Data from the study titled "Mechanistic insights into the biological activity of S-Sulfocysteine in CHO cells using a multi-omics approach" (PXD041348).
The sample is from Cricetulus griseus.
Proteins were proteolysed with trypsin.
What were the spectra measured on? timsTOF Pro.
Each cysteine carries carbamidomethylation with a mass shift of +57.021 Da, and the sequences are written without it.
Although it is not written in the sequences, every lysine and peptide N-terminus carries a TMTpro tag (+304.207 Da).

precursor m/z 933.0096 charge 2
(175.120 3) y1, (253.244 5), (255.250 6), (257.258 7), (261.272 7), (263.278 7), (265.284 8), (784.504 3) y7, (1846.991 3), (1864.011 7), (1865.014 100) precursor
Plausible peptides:
1. SLNSEMDGILVNLR - possible